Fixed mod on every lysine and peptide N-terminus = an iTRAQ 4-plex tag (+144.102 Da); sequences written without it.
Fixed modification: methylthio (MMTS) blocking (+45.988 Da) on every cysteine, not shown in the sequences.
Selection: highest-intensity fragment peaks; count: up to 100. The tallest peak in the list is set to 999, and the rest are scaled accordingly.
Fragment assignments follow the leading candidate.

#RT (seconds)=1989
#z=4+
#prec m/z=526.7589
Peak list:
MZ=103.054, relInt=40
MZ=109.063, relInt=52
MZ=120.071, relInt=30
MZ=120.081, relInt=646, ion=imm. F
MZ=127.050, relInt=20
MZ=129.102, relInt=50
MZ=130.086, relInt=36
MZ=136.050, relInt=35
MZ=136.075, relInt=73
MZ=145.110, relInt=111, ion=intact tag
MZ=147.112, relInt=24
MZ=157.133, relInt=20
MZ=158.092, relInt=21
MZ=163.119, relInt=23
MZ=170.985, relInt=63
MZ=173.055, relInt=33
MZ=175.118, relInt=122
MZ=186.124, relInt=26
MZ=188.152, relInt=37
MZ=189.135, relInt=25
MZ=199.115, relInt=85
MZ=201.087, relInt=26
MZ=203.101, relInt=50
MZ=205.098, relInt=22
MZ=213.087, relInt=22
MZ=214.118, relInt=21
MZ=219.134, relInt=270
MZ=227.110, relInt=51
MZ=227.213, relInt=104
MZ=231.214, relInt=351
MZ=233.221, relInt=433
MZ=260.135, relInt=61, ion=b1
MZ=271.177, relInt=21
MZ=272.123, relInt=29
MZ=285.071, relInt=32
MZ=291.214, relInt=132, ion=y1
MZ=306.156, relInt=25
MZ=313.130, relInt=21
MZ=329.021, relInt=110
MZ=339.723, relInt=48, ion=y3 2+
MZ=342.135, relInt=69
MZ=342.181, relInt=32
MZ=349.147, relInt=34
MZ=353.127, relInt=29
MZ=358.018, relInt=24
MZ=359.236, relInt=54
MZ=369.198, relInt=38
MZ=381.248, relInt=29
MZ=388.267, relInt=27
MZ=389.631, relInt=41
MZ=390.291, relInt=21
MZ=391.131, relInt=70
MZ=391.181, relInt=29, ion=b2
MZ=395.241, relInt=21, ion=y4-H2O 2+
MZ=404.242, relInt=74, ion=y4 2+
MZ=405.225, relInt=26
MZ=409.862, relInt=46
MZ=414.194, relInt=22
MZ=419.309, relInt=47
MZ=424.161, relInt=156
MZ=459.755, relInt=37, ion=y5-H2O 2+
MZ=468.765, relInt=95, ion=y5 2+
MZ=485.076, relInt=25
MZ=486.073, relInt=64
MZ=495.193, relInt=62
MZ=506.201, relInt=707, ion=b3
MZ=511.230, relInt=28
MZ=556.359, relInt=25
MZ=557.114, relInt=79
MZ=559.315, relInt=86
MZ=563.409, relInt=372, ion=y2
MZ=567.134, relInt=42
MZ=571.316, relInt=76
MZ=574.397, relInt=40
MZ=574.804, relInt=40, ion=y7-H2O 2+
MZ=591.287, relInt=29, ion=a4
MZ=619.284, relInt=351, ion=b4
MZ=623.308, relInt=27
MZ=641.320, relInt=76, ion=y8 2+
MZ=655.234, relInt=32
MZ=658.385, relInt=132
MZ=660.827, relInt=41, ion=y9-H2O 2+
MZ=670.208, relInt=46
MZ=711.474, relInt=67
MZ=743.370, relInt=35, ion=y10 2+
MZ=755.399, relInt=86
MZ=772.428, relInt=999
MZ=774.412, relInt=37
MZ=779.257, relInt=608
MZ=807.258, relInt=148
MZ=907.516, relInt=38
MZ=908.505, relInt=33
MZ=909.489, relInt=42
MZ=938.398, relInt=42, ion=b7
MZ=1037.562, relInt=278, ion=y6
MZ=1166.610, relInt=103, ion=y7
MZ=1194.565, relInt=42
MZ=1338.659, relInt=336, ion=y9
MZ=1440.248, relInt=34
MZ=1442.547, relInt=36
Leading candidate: DMDLFGDETEEDKK
Match confidence: 99%
Mods: only the fixed ones | Formula: C81[13C]9H142N19[15N]3O33S | Mass error: +1.0 ppm | Matched intensity: 38% | Bonds covered: 13 of 13 | Residues the ladder does not order: none

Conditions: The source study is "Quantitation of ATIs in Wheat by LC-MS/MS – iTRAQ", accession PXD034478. Organisms in this study: Triticum aestivum and Triticum turgidum subsp. durum. The sample: material: wholemeal flour (grain); extract: total extractable protein (50% 1-propanol, Tris-HCl, DTT), tryptic peptides; itraq mix: control cultivar (114, 116) and ATI-silenced line (115, 117). Protease for the digest: trypsin. The instrument was Q Exactive HF.